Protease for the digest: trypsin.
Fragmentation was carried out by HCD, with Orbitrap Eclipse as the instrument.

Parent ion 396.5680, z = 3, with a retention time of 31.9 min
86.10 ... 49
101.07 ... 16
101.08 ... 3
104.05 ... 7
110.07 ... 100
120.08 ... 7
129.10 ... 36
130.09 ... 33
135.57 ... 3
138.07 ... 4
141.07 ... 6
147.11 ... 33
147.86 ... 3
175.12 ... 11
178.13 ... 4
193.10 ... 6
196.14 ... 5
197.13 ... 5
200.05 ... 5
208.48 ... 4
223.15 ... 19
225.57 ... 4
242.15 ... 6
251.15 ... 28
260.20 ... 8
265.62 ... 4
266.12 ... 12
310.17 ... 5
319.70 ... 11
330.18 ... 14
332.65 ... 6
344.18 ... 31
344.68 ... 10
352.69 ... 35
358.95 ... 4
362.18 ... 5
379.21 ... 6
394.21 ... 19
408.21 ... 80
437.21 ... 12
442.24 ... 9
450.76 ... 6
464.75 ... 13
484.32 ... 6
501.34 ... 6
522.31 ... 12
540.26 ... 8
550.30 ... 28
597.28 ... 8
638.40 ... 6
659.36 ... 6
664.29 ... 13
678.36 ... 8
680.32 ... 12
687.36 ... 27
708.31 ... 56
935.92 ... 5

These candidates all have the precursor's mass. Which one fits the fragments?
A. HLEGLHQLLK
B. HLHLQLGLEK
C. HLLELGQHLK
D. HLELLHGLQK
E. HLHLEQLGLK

Answer: A

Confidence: confident
Peak assignments: 110.07 is immonium H, 408.21 is b_7^2+, 86.10 is immonium L/I, 129.10 is y_1-H2O, 130.09 is y_1-NH3, 147.11 is y_1, 344.18 is b_6^2+, 251.15 is b_2, 550.30 is b_5, 687.36 is b_6, 223.15 is a_2, 101.07 is immonium Q, 464.75 is b_8^2+, 437.21 is b_4, 522.31 is a_5, 266.12 is internal HQ, 319.70 is y_5^2+, 260.20 is y_2, 379.21 is internal LHQ, 242.15 is internal QL, 659.36 is a_6, 638.40 is y_5, 501.34 is y_4, 362.18 is b_3-H2O